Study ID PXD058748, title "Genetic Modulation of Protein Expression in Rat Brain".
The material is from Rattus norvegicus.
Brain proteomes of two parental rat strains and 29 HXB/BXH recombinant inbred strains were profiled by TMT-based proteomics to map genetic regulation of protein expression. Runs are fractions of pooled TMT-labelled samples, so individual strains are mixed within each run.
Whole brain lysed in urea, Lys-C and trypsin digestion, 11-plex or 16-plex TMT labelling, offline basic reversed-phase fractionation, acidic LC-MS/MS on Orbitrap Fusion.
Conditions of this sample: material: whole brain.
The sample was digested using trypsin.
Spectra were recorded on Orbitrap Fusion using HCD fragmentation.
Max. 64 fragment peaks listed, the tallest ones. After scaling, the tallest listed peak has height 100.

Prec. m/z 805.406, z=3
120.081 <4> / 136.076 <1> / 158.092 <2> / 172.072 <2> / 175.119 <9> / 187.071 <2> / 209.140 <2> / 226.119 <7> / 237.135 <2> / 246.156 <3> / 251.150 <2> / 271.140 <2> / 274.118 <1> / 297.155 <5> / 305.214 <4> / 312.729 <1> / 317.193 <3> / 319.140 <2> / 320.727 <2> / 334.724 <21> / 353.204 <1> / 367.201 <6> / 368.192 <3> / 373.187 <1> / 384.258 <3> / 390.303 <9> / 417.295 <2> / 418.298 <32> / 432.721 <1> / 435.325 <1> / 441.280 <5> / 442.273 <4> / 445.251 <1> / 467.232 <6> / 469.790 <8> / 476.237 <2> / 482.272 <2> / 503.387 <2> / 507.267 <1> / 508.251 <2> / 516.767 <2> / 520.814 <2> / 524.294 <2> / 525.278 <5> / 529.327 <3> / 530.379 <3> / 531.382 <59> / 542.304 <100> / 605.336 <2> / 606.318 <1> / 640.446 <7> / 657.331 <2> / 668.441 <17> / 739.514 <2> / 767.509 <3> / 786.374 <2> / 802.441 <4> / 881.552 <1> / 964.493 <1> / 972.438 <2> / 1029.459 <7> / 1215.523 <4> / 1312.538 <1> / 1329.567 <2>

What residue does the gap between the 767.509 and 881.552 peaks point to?
The gap amounts to 114.043; the matching residue is asparagine (N) at residue mass 114.043.

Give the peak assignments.
mz,ion
542.304,y5+
531.382,b2+
418.298,b1+
334.724,b3++
668.441,b3+
175.119,y1+
390.303,a1+
469.790,b6++
640.446,a3+
1029.459,y10+
226.119,internal PQ
525.278,y5-NH3+
441.280,b5++
297.155,internal PQA
305.214,whole tag
120.081,imm F
1215.523,y12+
384.258,b4++
767.509,b4+
368.192,internal PQAA
317.193,y3+
246.156,y2+
972.438,y9+
503.387,a2+
319.140,internal NGF
657.331,y6+
251.150,internal LH
158.092,y1-NH3+
209.140,internal HV-CO
1329.567,y13+
172.072,internal NG
786.374,y7+
271.140,internal VNG
739.514,a4+
237.135,internal HV
187.071,internal GE
881.552,b5+
445.251,y4+
1312.538,y13-NH3+

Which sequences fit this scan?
{"[+304.2071]-ILHVNGFNGEGGEEDPQAAR": 0.99}

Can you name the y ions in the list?
y1, y2, y3, y4, y5, y6, y7, y9, y10, y12 and y13.